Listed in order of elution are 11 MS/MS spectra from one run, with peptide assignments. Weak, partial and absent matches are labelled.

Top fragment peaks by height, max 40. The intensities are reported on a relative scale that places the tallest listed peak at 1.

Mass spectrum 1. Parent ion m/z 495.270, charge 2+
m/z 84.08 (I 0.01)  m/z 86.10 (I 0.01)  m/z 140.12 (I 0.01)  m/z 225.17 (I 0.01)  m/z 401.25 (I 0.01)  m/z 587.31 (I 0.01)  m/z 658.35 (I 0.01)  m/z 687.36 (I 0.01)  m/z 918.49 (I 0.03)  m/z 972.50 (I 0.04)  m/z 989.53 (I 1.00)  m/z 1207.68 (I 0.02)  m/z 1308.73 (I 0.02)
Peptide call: RLQTGMRGA
Estimated probability: 0.60
Other candidates: other, 0.40
Peak identities: 687.36 (b6); 989.53 (parent); 86.10 (imm(L/I))

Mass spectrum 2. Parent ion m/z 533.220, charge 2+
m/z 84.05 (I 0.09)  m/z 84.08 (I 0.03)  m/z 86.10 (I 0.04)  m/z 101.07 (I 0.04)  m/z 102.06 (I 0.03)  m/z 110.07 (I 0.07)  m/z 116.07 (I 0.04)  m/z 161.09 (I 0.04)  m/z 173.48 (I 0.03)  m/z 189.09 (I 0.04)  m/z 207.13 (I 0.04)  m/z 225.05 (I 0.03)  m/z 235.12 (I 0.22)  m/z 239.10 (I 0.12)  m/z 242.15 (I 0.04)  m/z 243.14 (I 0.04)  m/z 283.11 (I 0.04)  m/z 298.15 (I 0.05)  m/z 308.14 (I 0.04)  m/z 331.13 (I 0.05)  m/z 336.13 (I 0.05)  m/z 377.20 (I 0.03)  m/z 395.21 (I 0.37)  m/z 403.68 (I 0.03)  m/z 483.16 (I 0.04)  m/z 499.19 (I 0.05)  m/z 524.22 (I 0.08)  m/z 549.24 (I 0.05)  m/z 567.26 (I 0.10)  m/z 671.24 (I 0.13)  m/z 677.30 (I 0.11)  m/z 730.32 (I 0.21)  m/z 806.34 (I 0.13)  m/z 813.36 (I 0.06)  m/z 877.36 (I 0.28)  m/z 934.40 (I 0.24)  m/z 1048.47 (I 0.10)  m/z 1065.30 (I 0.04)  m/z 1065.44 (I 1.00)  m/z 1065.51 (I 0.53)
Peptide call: STM(ox)YGDPHAA
Estimated probability: 0.99
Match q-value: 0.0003
Peak identities: 161.09 (y2); 298.15 (y3); 395.21 (y4); 567.26 (y6); 730.32 (y7); 877.36 (y8); 189.09 (b2); 336.13 (b3); 499.19 (b4); 671.24 (b6); 377.20 (y4-H2O); 813.36 (y8-CH4SO); 524.22 (parent-H2O++); 1065.44 (parent); 483.16 (int(M(ox)YGD)); 110.07 (imm(H))
Looks chimeric with: KM(ox)ASDQEQL (2+, m/z 533.25): 549.24 (b5); 677.30 (b6); 806.34 (b7); 934.40 (b8)

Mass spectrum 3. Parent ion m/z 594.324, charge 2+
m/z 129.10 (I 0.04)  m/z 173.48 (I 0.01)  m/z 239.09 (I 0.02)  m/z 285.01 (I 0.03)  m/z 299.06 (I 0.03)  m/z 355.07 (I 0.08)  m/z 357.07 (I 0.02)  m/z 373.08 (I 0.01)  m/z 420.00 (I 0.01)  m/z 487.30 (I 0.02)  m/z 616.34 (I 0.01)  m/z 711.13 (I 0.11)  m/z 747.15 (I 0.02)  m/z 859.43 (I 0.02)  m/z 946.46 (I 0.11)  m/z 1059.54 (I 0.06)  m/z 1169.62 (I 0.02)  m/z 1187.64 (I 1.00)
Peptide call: KLSNEEIRQA
Estimated probability: 0.90
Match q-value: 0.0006
Peak identities: 487.30 (y4); 616.34 (y5); 859.43 (y7); 946.46 (y8); 1059.54 (y9); 1187.64 (parent)

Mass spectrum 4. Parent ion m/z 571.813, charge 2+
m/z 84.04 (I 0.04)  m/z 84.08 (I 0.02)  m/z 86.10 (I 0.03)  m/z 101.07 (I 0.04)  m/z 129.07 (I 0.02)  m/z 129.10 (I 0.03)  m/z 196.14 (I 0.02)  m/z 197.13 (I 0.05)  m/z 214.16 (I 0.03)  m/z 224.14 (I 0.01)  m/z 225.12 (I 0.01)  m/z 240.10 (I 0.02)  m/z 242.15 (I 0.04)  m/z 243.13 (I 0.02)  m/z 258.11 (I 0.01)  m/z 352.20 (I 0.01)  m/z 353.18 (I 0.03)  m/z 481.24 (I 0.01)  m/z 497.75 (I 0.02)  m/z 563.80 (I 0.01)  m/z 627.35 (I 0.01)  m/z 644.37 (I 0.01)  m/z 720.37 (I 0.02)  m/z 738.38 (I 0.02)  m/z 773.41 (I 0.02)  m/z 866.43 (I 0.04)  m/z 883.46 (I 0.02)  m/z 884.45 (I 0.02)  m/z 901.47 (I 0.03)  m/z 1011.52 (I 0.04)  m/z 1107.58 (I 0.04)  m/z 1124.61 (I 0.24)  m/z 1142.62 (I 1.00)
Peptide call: QLQEKQQQL
Estimated probability: 0.99
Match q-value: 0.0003
Peak identities: 644.37 (y5); 773.41 (y6); 901.47 (y7); 242.15 (b2); 627.35 (b5); 883.46 (b7); 1011.52 (b8); 243.13 (y2-NH3); 884.45 (y7-NH3); 224.14 (b2-H2O); 225.12 (b2-NH3); 352.20 (b3-H2O); 353.18 (b3-NH3); 481.24 (b4-H2O); 738.38 (b6-NH3); 866.43 (b7-NH3); 497.75 (b8-NH3++); 101.07 (a1); 214.16 (a2); 1142.62 (parent); 84.04 (imm(E-H2O)); 84.08 (imm(K-NH3)); 86.10 (imm(L/I))

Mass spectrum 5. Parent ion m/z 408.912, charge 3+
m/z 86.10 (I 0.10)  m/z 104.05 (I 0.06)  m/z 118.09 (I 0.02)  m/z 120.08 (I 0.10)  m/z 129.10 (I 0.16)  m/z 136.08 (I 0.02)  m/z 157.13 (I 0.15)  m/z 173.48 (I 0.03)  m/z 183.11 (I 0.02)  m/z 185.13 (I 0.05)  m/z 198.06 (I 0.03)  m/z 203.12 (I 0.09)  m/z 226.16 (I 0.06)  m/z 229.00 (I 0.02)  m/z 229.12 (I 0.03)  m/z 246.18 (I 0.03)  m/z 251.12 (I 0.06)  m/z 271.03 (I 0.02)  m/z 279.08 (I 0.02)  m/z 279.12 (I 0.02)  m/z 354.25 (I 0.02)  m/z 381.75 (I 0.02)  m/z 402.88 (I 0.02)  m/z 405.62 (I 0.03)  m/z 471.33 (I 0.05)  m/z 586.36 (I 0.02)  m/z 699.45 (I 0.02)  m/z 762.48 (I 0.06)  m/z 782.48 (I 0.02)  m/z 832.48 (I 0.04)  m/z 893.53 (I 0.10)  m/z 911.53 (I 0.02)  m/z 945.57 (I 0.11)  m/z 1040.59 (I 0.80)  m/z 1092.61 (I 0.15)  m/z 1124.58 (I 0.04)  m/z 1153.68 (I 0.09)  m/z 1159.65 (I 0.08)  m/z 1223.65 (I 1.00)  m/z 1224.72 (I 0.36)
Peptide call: ALFMYKPKKV
Estimated probability: 0.99
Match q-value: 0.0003
Peak identities: 118.09 (y1); 246.18 (y2); 471.33 (y4); 762.48 (y6); 381.75 (y6++); 893.53 (y7); 1040.59 (y8); 1153.68 (y9); 185.13 (b2); 157.13 (a2); 1224.72 (parent); 226.16 (int(KP)); 251.12 (int(FM-CO)); 279.12 (int(FM)); 354.25 (int(KPK)); 86.10 (imm(L/I)); 104.05 (imm(M)); 120.08 (imm(F)); 136.08 (imm(Y))

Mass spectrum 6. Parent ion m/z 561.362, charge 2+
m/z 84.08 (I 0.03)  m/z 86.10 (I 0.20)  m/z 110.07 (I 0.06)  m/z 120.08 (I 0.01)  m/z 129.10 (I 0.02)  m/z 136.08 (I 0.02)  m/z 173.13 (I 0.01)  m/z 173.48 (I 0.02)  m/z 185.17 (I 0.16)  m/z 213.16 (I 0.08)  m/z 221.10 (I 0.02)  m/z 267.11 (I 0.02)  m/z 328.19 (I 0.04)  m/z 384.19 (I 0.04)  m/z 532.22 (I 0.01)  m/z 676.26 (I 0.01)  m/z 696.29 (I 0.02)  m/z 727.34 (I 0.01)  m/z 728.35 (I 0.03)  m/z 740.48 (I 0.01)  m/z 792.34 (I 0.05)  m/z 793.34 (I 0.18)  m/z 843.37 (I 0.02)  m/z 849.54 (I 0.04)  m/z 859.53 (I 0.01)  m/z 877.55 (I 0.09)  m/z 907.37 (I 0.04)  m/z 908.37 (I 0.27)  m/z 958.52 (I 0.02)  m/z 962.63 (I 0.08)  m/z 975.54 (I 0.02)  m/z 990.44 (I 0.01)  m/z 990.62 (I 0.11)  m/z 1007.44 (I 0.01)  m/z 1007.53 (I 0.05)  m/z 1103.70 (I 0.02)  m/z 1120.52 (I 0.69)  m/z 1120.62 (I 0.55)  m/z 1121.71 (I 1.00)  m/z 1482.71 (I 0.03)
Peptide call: RLTKIQHIL
Estimated probability: 0.50
Other candidates: other, 0.50
Peak identities: 740.48 (b6); 877.55 (b7); 990.62 (b8); 859.53 (b7-H2O); 849.54 (a7); 962.63 (a8); 1121.71 (parent); 84.08 (imm(K-NH3)); 86.10 (imm(L/I)); 110.07 (imm(H))

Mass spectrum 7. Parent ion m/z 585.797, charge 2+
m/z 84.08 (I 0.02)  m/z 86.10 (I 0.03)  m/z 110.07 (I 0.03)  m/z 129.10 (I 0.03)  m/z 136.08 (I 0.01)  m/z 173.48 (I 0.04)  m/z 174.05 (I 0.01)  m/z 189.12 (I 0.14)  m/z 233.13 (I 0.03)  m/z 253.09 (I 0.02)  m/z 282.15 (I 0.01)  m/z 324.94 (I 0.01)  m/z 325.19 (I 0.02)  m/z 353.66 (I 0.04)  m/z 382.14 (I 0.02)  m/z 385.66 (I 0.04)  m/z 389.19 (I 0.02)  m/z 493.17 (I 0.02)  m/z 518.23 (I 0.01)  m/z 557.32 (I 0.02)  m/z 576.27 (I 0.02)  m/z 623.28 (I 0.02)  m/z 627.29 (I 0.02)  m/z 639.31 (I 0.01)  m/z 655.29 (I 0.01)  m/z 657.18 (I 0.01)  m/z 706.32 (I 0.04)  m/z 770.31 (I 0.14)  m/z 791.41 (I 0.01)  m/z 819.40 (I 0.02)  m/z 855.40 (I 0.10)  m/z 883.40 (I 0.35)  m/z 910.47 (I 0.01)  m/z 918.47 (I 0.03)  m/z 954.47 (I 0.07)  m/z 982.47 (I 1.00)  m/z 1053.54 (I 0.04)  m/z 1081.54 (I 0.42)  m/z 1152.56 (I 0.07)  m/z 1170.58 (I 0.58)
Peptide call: M(ox)LQEHDLVVA
Estimated probability: 0.99
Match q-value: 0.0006
Peak identities: 189.12 (y2); 910.47 (y8); 389.19 (b3); 518.23 (b4); 655.29 (b5); 770.31 (b6); 385.66 (b6++); 883.40 (b7); 982.47 (b8); 1081.54 (b9); 325.19 (b3-CH4SO); 706.32 (b6-CH4SO); 819.40 (b7-CH4SO); 918.47 (b8-CH4SO); 233.13 (a2); 627.29 (a5); 855.40 (a7); 954.47 (a8); 1053.54 (a9); 1170.58 (parent); 253.09 (int(HD)); 382.14 (int(EHD)); 86.10 (imm(L/I)); 110.07 (imm(H))

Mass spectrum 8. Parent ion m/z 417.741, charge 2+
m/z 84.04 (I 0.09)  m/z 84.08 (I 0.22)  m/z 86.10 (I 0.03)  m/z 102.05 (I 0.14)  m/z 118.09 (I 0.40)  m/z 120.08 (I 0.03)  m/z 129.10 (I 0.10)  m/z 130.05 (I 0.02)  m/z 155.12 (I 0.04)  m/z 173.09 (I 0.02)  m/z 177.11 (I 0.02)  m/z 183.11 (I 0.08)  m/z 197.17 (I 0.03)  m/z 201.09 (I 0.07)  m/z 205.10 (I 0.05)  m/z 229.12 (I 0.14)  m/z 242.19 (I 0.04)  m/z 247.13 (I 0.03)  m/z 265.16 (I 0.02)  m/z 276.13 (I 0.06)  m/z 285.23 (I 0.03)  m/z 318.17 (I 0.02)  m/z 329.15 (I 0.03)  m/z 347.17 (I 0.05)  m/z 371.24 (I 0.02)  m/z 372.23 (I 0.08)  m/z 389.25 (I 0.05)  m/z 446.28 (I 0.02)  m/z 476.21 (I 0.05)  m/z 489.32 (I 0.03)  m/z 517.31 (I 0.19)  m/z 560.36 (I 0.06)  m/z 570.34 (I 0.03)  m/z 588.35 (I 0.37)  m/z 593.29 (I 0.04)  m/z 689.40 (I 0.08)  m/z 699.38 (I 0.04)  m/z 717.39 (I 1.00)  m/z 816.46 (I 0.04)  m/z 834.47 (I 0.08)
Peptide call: KLFGAAEV
Estimated probability: 0.99
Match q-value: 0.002
Peak identities: 118.09 (y1); 247.13 (y2); 318.17 (y3); 593.29 (y6); 242.19 (b2); 389.25 (b3); 446.28 (b4); 517.31 (b5); 588.35 (b6); 717.39 (b7); 229.12 (y2-H2O); 371.24 (b3-H2O); 372.23 (b3-NH3); 570.34 (b6-H2O); 699.38 (b7-H2O); 489.32 (a5); 560.36 (a6); 689.40 (a7); 834.47 (parent); 173.09 (int(AE-CO)); 201.09 (int(AE)); 205.10 (int(FG)); 276.13 (int(FGA)); 329.15 (int(GAAE)); 347.17 (int(FGAA)); 84.04 (imm(E-H2O)); 84.08 (imm(K-NH3)); 86.10 (imm(L/I)); 102.05 (imm(E)); 120.08 (imm(F))

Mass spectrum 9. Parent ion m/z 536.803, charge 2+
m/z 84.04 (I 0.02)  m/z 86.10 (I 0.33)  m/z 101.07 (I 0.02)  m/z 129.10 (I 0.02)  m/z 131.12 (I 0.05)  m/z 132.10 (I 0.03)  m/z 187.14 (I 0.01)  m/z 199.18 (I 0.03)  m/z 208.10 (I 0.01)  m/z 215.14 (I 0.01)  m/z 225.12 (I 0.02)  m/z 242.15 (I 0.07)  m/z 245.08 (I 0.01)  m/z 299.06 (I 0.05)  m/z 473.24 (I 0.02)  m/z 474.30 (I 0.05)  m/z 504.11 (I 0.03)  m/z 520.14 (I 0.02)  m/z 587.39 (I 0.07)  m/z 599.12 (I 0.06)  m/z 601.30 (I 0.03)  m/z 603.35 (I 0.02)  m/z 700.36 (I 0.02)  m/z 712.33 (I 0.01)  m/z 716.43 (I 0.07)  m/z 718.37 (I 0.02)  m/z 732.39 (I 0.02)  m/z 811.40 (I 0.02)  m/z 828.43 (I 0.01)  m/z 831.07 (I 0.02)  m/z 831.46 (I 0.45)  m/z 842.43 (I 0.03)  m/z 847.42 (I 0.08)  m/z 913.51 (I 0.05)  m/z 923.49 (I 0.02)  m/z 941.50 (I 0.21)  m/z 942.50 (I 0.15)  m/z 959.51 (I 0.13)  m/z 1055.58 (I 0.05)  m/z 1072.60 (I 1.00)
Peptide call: IQDEIRSVI
Estimated probability: 0.99
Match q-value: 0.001
Peak identities: 132.10 (y1); 474.30 (y4); 587.39 (y5); 716.43 (y6); 831.46 (y7); 959.51 (y8); 242.15 (b2); 842.43 (b7); 941.50 (b8); 942.50 (y8-NH3); 225.12 (b2-NH3); 923.49 (b8-H2O); 913.51 (a8); 1072.60 (parent); 245.08 (int(DE)); 84.04 (imm(E-H2O)); 86.10 (imm(L/I)); 101.07 (imm(Q))

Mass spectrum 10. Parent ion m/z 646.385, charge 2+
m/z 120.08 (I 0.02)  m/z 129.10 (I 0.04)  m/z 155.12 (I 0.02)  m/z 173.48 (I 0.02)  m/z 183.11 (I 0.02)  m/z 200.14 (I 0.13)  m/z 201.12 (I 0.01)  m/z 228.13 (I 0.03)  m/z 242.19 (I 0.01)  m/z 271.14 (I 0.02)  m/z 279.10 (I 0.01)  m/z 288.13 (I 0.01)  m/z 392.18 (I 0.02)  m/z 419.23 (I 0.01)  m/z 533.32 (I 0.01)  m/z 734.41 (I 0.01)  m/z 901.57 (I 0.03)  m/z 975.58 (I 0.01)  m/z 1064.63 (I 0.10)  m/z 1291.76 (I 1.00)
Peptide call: NIYDLIKTLKA
Estimated probability: 0.60
Other candidates: other, 0.40
Peak identities: 901.57 (y8); 1064.63 (y9); 228.13 (b2); 201.12 (y2-NH3); 200.14 (a2); 1291.76 (parent)

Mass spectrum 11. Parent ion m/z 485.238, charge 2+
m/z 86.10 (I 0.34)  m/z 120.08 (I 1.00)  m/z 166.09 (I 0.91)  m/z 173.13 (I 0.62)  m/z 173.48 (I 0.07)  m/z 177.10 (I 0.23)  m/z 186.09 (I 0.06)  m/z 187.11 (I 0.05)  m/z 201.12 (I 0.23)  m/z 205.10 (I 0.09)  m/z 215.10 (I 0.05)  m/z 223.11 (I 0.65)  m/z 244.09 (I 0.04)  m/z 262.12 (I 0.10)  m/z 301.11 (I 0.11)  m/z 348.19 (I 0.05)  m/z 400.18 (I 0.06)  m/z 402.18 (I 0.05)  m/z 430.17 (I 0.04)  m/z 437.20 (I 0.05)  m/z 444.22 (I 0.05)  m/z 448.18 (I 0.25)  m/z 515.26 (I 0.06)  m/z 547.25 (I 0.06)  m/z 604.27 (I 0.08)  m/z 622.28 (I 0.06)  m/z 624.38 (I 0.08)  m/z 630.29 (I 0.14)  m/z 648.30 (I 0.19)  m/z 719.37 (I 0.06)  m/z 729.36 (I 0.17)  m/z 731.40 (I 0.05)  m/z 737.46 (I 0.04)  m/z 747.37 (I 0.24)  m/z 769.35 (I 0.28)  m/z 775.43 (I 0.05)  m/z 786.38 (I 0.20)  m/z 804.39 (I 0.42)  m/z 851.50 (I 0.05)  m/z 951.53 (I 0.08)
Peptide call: SIFGGADVGF
Estimated probability: 0.99
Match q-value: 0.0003
Peak identities: 166.09 (y1); 223.11 (y2); 437.20 (y4); 622.28 (y7); 769.35 (y8); 201.12 (b2); 348.19 (b3); 648.30 (b7); 747.37 (b8); 804.39 (b9); 205.10 (y2-H2O); 547.25 (y6-H2O); 604.27 (y7-H2O); 444.22 (b5-H2O); 515.26 (b6-H2O); 630.29 (b7-H2O); 729.36 (b8-H2O); 786.38 (b9-H2O); 173.13 (a2); 719.37 (a8); 186.09 (int(GGA)); 187.11 (int(DV-CO)); 215.10 (int(DV)); 244.09 (int(GAD)); 262.12 (int(FGG)); 301.11 (int(GGAD)); 86.10 (imm(L/I)); 120.08 (imm(F))

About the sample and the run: Source organism: Homo sapiens. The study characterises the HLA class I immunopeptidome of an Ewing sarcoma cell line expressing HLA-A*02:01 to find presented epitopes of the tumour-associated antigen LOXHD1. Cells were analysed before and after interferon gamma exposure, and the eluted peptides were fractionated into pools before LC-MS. Sample details: run type: fraction series; strain: SK-N-MC expressing HLA-A*02:01; material: cells; health: Ewing sarcoma; treatment: untreated; extract: HLA class I peptides (bb7.2 immunoprecipitation); fraction: 10. A protease was not used on the sample before the peptides were measured. Data acquired on Orbitrap Fusion.